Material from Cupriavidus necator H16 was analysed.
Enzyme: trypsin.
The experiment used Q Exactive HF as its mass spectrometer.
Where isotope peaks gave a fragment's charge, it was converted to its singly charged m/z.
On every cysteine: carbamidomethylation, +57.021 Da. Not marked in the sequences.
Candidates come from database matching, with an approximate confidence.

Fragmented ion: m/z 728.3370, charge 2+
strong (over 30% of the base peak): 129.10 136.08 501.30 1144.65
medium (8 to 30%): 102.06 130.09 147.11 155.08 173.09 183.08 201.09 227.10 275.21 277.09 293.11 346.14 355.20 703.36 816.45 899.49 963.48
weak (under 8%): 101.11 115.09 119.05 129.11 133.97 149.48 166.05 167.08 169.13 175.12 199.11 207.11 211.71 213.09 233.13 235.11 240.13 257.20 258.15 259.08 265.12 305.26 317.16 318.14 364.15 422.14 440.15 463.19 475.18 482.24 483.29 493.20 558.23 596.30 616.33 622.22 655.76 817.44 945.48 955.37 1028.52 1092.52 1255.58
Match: EAYEM(+15.99)LSDPEKK - near certain
Mods: oxidation on M5
Error: -0.3 ppm
Cleavages seen: 9 of 11
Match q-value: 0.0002
From protein: Chaperone protein DnaJ (dnaJ, Q0K758)
Neutral mass: 1454.659 Da
Residues whose order the peaks leave open: E1-A2, P9-E10
Interpreted peaks: imm K = 101.11, a1 = 102.06, y1-H2O = 129.10, y1-NH3 = 130.09, imm Y = 136.08, y1 = 147.11, a2 = 173.09, b2-H2O = 183.08, PE-CO internal = 199.11, b2 = 201.09, AY-CO internal = 207.11, DP internal = 213.09, PE internal = 227.10, AY internal = 235.11, EK-H2O internal = 240.13, y2-H2O = 257.20, EK internal = 258.15, EM(+15.99)-H2O internal = 259.08, YE-CO internal = 265.12, y2 = 275.21, EM(+15.99) internal = 277.09, YE internal = 293.11, b3-H2O = 346.14, PEK internal = 355.20, b3 = 364.15, YEM(+15.99)-H2O internal = 422.14, YEM(+15.99) internal = 440.15, M(+15.99)LSD internal = 463.19, b4-H2O = 475.18, y8++ = 482.24, y4-H2O = 483.29, b4 = 493.20, y4 = 501.30, y5 = 616.33, b5-H2O = 622.22, y6 = 703.36, y7 = 816.45, y8-CH4SO = 899.49, y8-H2O = 945.48, b8 = 955.37, y8 = 963.48, y9-CH4SO = 1028.52, y9 = 1092.52, y10 = 1255.58